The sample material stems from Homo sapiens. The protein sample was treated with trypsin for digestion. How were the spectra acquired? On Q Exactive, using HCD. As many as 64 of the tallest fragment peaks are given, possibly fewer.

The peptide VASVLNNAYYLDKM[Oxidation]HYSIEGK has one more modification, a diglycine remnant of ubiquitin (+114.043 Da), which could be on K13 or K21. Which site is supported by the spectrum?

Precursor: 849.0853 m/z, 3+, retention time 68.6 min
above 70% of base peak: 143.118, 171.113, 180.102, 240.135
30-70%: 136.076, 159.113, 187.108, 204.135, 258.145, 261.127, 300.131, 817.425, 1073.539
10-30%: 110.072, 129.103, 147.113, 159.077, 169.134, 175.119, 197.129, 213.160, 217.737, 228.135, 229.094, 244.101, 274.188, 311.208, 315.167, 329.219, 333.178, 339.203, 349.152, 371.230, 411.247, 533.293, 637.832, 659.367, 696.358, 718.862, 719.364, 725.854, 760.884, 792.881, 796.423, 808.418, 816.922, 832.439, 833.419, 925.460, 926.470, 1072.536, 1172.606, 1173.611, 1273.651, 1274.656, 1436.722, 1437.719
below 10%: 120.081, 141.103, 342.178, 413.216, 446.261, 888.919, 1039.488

The fragment evidence, y2+ at 204.135, y3+ at 333.178 and y5+ at 533.293, agrees with K13 but not with K21. Assigned site K13: VASVLNNAYYLDK[GG]M[Oxidation]HYSIEGK.

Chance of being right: 0.99
Ion assignments: 110.072: Imm-H | 129.103: y1-H2O+ | 136.076: Imm-Y | 143.118: a2+ | 147.113: y1+ | 159.077: int AS | 171.113: b2+ | 187.108: y2-NH3+ | 204.135: y2+ | 213.160: int VL | 228.135: int LN | 229.094: int NN | 240.135: b3-H2O+ | 258.145: b3+ | 300.131: int NNA | 315.167: y3-H2O+ | 333.178: y3+ | 339.203: b4-H2O+ | 342.178: int LNN | 349.152: int NAY | 371.230: int ASVL | 413.216: int LNNA | 446.261: y4+ | 533.293: y5+ | 696.358: y6+ | 725.854: y11++ | 833.419: y7+ | 888.919: y13++
Looks chimeric with: IM[Oxidation]YTVFEHTFHVR [z=2] - 175.119: y1+ | 261.127: b2+ | 274.188: y2+ | 411.247: y3+ | 659.367: y5+ | 796.423: y6+ | 925.460: y7+ | 1072.536: y8+